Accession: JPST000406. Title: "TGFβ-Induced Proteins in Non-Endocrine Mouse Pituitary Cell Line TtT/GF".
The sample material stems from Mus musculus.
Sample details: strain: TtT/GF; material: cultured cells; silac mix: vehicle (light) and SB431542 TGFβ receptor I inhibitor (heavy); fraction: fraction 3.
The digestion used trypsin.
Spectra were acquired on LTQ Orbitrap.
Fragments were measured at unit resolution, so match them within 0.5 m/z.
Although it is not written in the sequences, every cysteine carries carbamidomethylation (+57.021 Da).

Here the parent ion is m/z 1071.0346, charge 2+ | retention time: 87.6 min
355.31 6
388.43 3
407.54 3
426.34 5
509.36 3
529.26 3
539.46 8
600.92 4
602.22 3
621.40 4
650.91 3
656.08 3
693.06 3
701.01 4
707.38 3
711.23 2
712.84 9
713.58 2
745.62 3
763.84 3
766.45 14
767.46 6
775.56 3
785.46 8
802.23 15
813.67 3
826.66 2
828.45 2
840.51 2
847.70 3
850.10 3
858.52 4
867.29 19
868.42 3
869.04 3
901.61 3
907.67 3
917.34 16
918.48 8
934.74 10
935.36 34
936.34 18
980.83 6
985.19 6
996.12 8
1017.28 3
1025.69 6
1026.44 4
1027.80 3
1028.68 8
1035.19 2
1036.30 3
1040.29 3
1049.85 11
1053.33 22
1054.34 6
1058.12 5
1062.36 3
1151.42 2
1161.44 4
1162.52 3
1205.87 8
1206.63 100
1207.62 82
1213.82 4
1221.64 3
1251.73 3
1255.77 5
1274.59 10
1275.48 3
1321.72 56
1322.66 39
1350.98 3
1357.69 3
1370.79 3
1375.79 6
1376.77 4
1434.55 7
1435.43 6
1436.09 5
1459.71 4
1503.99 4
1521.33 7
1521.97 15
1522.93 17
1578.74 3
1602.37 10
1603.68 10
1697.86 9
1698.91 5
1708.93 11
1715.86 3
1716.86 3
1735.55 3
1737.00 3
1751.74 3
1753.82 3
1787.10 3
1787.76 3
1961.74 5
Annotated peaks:
- y3 +SSR(+6), 355.31
- y4 +A, 426.34
- y7 +NIL, 766.45
- y8 +T, 867.29
- y11 +PEL, 1206.63
- y12 +D, 1321.72
- y14 +SL, 1521.97
- y16++ +CW, 934.74
- b6, 707.38
- b8 +LD, 935.36
- b10 +PE, 1161.44
- b11 +L, 1274.59
- b15, 1715.86
- b5-H2O, 602.22
- b7-H2O, 802.23
- b8-H2O, 917.34
- b12-H2O, 1357.69
- b15-H2O, 1697.86
- y7 iso1, 767.46
- y8 iso1, 868.42
- b8-H2O iso1, 918.48
- b8 iso1, 936.34
- b10 iso1, 1162.52
- y11 iso1, 1207.62
- b11 iso1, 1275.48
- y12 iso1, 1322.66
- y14 iso1, 1522.93
- b15 iso1, 1716.86
Best hit: TATCWSLDPELTNILASSR(+6)
Assignment confidence: firm, 99%
Other possibilities: nothing close
Error: -0.9 ppm; Matched intensity: 60%; Taxon: Mus musculus